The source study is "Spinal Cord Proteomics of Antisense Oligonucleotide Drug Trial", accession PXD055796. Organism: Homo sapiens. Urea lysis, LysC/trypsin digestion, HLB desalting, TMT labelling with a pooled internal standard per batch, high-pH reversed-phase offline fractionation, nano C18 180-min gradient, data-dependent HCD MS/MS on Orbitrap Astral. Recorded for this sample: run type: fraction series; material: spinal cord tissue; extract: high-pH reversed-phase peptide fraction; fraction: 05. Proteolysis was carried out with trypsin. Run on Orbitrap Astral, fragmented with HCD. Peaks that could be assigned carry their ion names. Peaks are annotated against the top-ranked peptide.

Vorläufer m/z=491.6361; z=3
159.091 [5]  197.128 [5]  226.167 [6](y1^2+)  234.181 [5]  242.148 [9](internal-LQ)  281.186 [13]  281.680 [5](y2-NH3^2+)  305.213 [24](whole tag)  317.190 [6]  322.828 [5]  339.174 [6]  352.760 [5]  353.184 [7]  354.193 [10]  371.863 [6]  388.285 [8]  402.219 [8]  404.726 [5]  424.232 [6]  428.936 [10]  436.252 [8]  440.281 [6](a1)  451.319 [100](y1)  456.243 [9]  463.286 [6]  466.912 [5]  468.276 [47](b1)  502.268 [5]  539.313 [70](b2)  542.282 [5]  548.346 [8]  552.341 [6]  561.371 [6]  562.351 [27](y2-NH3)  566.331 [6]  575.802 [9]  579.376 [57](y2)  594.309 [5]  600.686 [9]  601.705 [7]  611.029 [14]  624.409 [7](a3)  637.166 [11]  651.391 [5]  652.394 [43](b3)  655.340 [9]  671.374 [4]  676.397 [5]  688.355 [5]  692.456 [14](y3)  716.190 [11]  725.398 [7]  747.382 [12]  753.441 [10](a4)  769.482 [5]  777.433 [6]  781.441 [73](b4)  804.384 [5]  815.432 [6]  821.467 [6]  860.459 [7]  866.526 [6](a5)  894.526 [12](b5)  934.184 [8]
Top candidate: (tmtpro)-YALELQK(tmtpro), 98%
Modifications: a TMTpro tag on the N-terminus and a TMTpro tag on K7 | Monoisotopic mass: 1471.8896 Da | Mass error: -2.1 ppm | Cleavages seen: 6 of 6 | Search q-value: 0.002 | Protein: Alkaline phosphatase, tissue-nonspecific isozyme (ALPL, P05186) | Location: 39-45 | Taxon: Homo sapiens | Order not shown by the fragments: none